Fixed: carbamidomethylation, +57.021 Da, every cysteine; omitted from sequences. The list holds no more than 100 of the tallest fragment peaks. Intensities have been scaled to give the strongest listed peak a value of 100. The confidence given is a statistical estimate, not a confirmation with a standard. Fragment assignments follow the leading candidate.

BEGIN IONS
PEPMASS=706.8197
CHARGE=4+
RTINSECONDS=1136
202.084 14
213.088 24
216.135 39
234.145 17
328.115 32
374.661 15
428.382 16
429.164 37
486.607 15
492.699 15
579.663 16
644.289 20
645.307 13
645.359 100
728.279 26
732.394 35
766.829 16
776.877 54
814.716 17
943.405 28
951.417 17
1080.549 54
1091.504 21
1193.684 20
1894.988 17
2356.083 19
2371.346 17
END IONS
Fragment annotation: 202.084 -> int. SN, 213.088 -> int. PD, 216.135 -> b2, 234.145 -> y2, 328.115 -> int. PDD, 429.164 -> int. PDDT, 644.289 -> b6, 645.359 -> y6, 732.394 -> y7, 776.877 -> y14++, 943.405 -> b9, 1080.549 -> y10
Peptide call: SKPDDTPSDSNQSQQEPNHSPSVQSK, highly likely
Modifications: none; Formula: C113H178N36O49; Matched intensity: 64%; Bonds covered: 8 of 25; Protein's organism: Sparus aurata; Order not shown by the fragments: S1-K2, P3-T6, P7-D9, S10-Q12, S13-E16, P17-H19, P21-Q24, S25-K26

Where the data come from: Organism: Sparus aurata. The sample: material: skin mucus; treatment: hypoxia. Digested with trypsin. Spectra from Q Exactive.